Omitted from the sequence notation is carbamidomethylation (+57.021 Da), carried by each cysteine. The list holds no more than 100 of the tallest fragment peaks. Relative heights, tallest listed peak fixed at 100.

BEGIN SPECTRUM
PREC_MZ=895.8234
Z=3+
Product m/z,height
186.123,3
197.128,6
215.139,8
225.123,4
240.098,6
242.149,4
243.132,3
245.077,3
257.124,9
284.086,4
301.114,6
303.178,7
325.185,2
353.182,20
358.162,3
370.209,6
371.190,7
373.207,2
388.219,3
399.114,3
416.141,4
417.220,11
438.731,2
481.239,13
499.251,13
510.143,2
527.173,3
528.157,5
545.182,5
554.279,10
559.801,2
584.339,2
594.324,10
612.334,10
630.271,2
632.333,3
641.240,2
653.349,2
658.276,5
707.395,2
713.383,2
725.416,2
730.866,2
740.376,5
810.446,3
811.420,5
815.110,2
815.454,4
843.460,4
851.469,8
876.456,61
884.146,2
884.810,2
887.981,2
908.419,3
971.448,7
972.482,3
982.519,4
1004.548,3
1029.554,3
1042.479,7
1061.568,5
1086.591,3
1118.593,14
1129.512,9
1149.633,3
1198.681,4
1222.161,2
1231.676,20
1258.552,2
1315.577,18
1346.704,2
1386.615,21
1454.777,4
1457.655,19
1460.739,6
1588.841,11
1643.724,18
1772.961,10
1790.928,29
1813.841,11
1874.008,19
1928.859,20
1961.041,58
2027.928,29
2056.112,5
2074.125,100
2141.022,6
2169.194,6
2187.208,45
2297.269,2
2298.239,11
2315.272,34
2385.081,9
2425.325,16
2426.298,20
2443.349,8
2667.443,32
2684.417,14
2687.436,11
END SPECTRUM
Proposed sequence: ELQQILSTALKNDLGGKPFSLEGAR, 0.99
Modifications: none; Calculated monoisotopic mass: 2684.4497 Da; Share of listed intensity explained: 60%; Bonds covered: 18 of 24; Source protein: Uncharacterized protein (NEMVEDRAFT_v1g243450, A7S7W7); Location: 531-555; Protein's organism: Nematostella vectensis; Measured neutral mass: 2684.448 Da; Order not shown by the fragments: E1-L2, P18-F19, S20-E22, G23-R25
Peaks accounted for:
internal-GK	186.12
a2	215.14
b2-H2O	225.12
internal-LQ	242.15
b2	243.13
internal-QQ	257.12
y3	303.18
b3-H2O	353.18
internal-LQQ	370.21
b3	371.19
internal-LSTA	373.21
y8 2+	438.73
b4-H2O	481.24
b4	499.25
y11 2+	559.80
a5	584.34
b5-H2O	594.32
b5	612.33
y6	632.33
b6	725.42
y23 3+	815.11
y16 2+	851.47
y8	876.46
y9	1004.55
y10	1061.57
y11	1118.59
y22-NH3 2+	1149.63
y23 2+	1222.16
y12	1231.68
y13	1346.70
b13	1454.78
y14	1460.74
y15	1588.84
y17	1772.96
y18	1874.01
y19	1961.04
y20-H2O	2056.11
y20	2074.13
y21-H2O	2169.19
y21	2187.21
y22-H2O	2297.27
y22-NH3	2298.24
y22	2315.27
y23-H2O	2425.33
y23-NH3	2426.30
y23	2443.35

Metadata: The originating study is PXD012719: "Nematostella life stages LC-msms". This one is from Nematostella vectensis. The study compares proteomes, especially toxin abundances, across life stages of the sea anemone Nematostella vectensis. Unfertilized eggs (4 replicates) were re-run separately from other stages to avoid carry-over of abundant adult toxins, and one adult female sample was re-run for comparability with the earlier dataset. The digestion used trypsin. Instrument = Q Exactive. The software merged each recognised isotope cluster into one peak at charge 1.